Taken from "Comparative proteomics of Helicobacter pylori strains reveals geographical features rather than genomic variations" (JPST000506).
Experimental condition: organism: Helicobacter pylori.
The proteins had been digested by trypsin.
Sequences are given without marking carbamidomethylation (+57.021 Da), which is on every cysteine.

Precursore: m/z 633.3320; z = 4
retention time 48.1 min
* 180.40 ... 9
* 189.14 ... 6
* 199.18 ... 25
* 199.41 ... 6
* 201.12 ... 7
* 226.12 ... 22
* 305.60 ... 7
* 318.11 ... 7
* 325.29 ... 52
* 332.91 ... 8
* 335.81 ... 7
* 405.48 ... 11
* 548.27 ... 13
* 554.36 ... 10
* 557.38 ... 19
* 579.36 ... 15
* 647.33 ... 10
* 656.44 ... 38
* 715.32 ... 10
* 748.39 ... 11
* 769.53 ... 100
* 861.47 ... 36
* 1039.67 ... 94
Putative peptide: GVPQIEVTFDIDANGILTVSAQDK (toss-up)
Measured neutral mass: 2529.299 Da
Assignments:
* 180.40 ... 9 = n/a
* 189.14 ... 6 = n/a
* 199.18 ... 25 = n/a
* 199.41 ... 6 = n/a
* 201.12 ... 7 = n/a
* 226.12 ... 22 = n/a
* 305.60 ... 7 = n/a
* 318.11 ... 7 = n/a
* 325.29 ... 52 = n/a
* 332.91 ... 8 = n/a
* 335.81 ... 7 = n/a
* 405.48 ... 11 = n/a
* 548.27 ... 13 = y5
* 554.36 ... 10 = n/a
* 557.38 ... 19 = n/a
* 579.36 ... 15 = n/a
* 647.33 ... 10 = y6
* 656.44 ... 38 = n/a
* 715.32 ... 10 = n/a
* 748.39 ... 11 = y7
* 769.53 ... 100 = n/a
* 861.47 ... 36 = y8
* 1039.67 ... 94 = n/a